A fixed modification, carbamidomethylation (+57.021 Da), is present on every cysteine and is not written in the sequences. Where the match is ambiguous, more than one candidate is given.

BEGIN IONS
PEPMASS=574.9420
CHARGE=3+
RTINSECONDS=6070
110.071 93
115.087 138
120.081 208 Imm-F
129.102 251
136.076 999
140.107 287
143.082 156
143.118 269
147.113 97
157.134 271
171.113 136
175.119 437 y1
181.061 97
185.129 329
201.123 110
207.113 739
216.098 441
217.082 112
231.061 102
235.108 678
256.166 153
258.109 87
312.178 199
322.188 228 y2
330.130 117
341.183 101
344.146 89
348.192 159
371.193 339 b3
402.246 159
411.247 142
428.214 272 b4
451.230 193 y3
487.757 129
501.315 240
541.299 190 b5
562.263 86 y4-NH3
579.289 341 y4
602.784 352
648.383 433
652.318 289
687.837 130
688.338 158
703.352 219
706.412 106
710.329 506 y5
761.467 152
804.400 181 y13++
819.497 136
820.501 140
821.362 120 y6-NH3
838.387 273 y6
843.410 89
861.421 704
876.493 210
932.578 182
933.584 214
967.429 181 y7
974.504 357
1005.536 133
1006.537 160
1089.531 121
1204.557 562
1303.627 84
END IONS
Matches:
#1 DAK(prop)GISQEQMQEFR (90%)
PTMs: propionylation on K3 | Chemical formula: C72H115N21O26S | Calculated mass: 1721.8043 Da | Share of listed intensity explained: 23% | Bonds covered: 11 of 13 | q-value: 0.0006

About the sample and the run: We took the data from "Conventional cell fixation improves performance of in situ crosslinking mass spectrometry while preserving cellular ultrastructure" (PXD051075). Organisms in this study: Escherichia coli and Homo sapiens. Experimental condition: strain: A549; material: cells; treatment: no fixation; dose: 1 mM labeling reagent; time: 30 min labeling; medium: Ham's F-12K with 10% FBS. Proteins were proteolysed with trypsin. Acquisition details: instrument Orbitrap Eclipse, fragmentation HCD.